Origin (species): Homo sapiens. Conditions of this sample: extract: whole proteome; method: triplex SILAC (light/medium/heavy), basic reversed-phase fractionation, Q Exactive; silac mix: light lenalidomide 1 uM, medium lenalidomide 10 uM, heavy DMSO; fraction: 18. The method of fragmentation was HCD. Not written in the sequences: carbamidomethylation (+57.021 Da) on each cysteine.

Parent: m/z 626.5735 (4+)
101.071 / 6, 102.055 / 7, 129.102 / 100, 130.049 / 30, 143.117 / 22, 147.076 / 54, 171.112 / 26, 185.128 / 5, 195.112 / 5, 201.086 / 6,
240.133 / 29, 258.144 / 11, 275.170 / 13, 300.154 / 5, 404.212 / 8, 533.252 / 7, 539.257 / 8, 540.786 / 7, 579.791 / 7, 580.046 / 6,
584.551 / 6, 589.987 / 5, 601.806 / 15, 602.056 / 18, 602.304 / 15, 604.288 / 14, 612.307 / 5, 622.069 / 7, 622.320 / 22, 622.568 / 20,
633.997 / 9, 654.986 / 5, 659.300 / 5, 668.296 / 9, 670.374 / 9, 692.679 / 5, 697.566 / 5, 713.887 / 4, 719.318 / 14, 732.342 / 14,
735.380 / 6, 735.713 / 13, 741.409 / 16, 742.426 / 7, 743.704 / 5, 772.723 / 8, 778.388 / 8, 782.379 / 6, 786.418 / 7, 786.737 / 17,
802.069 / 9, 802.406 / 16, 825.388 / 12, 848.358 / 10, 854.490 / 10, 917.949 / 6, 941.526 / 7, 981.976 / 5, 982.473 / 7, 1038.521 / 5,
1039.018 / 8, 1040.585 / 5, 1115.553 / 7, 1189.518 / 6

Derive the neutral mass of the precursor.
Neutral mass: 2502.265 Da; formula: (m/z − 1.00728) × 4.

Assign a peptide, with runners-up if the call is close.
VAEKLEALSVKEETKEDAEEKQ
Match probability: 0.99
Other candidates: none

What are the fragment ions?
101.071 = Q immonium, 102.055 = E immonium, 130.049 = y_1-NH3+, 143.117 = a_2+, 147.076 = y_1+, 171.112 = b_2+, 185.128 = internal AL, 201.086 = internal AE, 258.144 = y_2-NH3+, 275.170 = y_2+, 300.154 = b_3+, 404.212 = y_3+, 533.252 = y_4+, 539.257 = y_9++, 601.806 = y_21++++, 602.056 = y_21++++ isotope, 602.304 = y_21++++ 2nd isotope, 604.288 = y_5+, 622.069 = precursor-H2O++++, 622.320 = precursor-NH3++++, 622.568 = precursor-NH3++++ isotope, 633.997 = b_17+++, 654.986 = y_17+++, 659.300 = y_11-H2O++, 668.296 = y_11++, 670.374 = b_6+, 692.679 = y_18+++, 713.887 = b_13++, 719.318 = y_6+, 732.342 = y_12++, 735.380 = y_19+++, 735.713 = y_19+++ isotope, 741.409 = b_7+, 743.704 = b_20+++, 778.388 = y_20+++, 802.069 = y_21+++, 802.406 = y_21+++ isotope, 825.388 = y_14++, 848.358 = y_7+, 854.490 = b_8+, 941.526 = b_9+, 981.976 = y_17++, 982.473 = y_17++ isotope, 1038.521 = y_18++, 1039.018 = y_18++ isotope, 1040.585 = b_10+, 1189.518 = y_10-NH3+